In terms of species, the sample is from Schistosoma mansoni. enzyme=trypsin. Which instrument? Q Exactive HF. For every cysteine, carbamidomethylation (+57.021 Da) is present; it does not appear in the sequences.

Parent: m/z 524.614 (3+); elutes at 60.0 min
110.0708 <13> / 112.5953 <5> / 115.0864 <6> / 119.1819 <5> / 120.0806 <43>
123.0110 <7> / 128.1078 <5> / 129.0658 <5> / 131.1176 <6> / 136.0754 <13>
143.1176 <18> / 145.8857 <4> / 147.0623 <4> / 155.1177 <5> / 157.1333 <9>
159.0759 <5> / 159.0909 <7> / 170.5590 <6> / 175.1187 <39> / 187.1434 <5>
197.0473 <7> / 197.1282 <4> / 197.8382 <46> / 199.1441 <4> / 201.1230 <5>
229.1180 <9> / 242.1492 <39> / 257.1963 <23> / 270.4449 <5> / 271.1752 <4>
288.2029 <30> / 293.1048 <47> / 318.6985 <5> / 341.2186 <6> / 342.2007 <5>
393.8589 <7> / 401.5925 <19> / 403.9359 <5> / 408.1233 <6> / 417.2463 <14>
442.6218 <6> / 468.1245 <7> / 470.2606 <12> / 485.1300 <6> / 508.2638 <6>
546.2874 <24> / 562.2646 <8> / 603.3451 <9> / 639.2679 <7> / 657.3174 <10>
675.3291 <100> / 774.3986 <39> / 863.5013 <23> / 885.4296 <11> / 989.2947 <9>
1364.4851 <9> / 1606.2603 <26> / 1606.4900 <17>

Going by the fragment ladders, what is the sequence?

Precursor neutral mass is 1570.820 Da (m/z 524.614, charge state 3+).

y ladder as read from the C-terminus, with water plus a proton (19.018) as the base:
y1 175.1187: +156.1009 = R
y2 288.2029: +113.0842 = L/I
y3 417.2463: +129.0434 = E
y4 546.2874: +129.0411 = E
y5 675.3291: +129.0417 = E
y6 774.3986: +99.0695 = V
From the final y ion to the whole peptide (MH+): 797.43 = an unresolved gap

b ladder, read from the N-terminal end, beginning with a proton (1.007):
b2 242.1492: +241.1419 = tentatively L/I + Q, order unknown
b3 341.2186: +99.0694 = V
b4 470.2606: +129.0420 = E

The complement of y 774.3986 lies 328.18 from b 470.2606: an unresolved gap

These singly charged ions give only part of the sequence: <gap 241.1419>VE<gap 328.18>VEEELR. Mass does not tell L from I, so L stands for either.

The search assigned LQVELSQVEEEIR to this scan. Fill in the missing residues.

Gap 241.1419 -> LQ (241.143)
Gap 328.18 -> LSQ (328.175)
Total: 1570.820 Da calculated, 1570.820 Da from the precursor.

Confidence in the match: high
Peak annotations:
175.1187	y1
242.1492	b2
271.1752	y2-NH3
288.2029	y2
341.2186	b3
342.2007	int. VEL
417.2463	y3
470.2606	b4
546.2874	y4
657.3174	y5-H2O
675.3291	y5
774.3986	y6
885.4296	y7-NH3